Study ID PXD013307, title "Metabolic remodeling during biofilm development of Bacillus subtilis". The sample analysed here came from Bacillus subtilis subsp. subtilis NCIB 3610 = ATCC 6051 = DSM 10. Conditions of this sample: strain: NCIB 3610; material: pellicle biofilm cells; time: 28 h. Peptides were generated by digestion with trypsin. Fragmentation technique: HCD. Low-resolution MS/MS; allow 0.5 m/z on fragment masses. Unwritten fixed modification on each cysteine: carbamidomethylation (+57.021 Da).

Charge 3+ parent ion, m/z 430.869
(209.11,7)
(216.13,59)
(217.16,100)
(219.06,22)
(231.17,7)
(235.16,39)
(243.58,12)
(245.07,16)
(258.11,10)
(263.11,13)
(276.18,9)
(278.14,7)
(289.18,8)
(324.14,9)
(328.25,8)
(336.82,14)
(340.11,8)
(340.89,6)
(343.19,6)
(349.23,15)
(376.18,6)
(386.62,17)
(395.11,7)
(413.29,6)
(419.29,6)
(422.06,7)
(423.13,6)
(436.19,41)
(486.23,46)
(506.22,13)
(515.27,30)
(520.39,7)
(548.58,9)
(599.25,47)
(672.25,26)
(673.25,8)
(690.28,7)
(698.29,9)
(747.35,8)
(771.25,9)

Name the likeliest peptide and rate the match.
DEQFVWHAMK (prob. 99%)

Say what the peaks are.
a2: 217.16
y4: 486.23
y5: 672.25
y6^2 or y9-18^3: 386.62
b2: 245.07
y3: 349.23
y5^2: 336.82
y4^2: 243.58
y6^3: 258.11
y6: 771.25
y5 iso1: 673.25
y2: 278.14